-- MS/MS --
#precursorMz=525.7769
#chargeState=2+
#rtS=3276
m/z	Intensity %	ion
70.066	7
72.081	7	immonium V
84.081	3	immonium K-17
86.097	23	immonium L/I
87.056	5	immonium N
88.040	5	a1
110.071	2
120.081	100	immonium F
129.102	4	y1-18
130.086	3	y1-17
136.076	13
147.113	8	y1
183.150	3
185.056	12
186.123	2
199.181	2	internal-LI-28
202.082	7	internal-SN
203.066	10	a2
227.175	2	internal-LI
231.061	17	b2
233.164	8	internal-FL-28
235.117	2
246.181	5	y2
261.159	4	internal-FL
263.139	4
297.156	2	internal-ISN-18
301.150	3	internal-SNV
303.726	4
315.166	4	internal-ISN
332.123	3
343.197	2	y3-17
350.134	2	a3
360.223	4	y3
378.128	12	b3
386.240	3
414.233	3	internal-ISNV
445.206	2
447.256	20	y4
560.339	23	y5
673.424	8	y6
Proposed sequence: DDFLISNVK [99%]
Error: -0.1 ppm | Share of listed intensity explained: 84% | Taxon: Fructobacillus tropaeoli | Observed mass: 1049.539 Da

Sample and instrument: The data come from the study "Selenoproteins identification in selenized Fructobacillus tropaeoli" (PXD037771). The biological material was derived from Fructobacillus tropaeoli. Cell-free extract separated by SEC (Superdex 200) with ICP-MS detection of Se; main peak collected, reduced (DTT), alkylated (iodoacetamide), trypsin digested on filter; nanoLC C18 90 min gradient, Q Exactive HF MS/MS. The sample: strain: CRL 2034; material: cell-free extract; medium: MRSf; time: 24 h growth; extract: size-exclusion chromatography selenium peak fraction, trypsin digest. The peptides come from proteins digested with trypsin. Fragmentation by HCD; spectra measured on Q Exactive HF.